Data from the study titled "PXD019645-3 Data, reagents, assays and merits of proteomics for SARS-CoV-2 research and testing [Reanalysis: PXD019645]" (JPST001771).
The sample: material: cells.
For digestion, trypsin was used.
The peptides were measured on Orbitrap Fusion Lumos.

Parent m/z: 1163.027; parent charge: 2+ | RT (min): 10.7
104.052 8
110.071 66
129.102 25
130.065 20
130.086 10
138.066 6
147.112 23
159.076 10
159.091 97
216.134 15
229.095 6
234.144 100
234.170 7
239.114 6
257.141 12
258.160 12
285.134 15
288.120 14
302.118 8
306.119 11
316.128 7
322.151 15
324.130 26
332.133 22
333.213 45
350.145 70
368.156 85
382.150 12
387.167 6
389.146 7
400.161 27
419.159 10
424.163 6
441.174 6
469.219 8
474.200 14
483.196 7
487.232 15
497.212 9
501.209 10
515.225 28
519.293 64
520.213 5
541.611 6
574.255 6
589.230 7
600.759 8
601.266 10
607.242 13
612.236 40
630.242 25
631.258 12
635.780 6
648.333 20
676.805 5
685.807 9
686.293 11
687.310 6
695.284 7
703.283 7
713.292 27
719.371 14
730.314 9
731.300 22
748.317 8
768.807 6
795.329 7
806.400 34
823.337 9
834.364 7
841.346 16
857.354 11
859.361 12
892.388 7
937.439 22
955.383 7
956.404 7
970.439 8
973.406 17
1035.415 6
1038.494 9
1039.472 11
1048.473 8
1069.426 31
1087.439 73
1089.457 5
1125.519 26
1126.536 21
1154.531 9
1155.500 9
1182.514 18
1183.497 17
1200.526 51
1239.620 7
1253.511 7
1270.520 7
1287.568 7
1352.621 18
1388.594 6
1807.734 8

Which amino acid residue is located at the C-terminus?
Lysine, symbol K.

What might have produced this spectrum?
ETHFDTQNNISTMSAEWVSK
Posterior probability: 99%

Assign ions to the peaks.
y1 = 147.112 | y2 = 234.144 | y3 = 333.213 | y4 = 519.293 | y5 = 648.333 | y6 = 719.371 | y7 = 806.400 | y8 = 937.439 | y9 = 1038.494 | y10 = 1125.519 | b3 = 368.156 | b4 = 515.225 | b5 = 630.242 | b6 = 731.300 | b7 = 859.361 | b8 = 973.406 | b9 = 1087.439 | b10 = 1200.526 | b10^2 = 600.759 | b11 = 1287.568 | b12 = 1388.594 | y1-H2O = 129.102 | y1-NH3 = 130.086 | y2-H2O = 216.134 | y17-H2O^2 = 970.439 | y18-NH3^2 = 1039.472 | b3-H2O = 350.145 | b4-H2O = 497.212 | b5-H2O = 612.236 | b6-H2O = 713.292 | b7-H2O = 841.346 | b8-H2O = 955.383 | b9-H2O = 1069.426 | b10-H2O = 1182.514 | b10-NH3 = 1183.497 | b11-NH3 = 1270.520 | b11-NH3^2 = 635.780 | b12-H2O^2 = 685.807 | b12-NH3^2 = 686.293 | b14-NH3^2 = 795.329 | a4 = 487.232 | precursor-NH3^2 = 1154.531 | internal-SA = 159.076 | internal-NN = 229.095 | internal-TH = 239.114 | internal-HF-CO = 257.141 | internal-HF = 285.134 | internal-SAE = 288.120 | internal-EW = 316.128 | internal-AEW = 387.167 | internal-HFD = 400.161 | internal-MSAE = 419.159 | internal-SAEW = 474.200 | internal-THFD = 501.209 | M immonium = 104.052 | H immonium = 110.071 | W immonium = 159.091 | b10^2+i = 601.266

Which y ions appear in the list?
y1, y2, y3, y4, y5, y6, y7, y8, y9 and y10.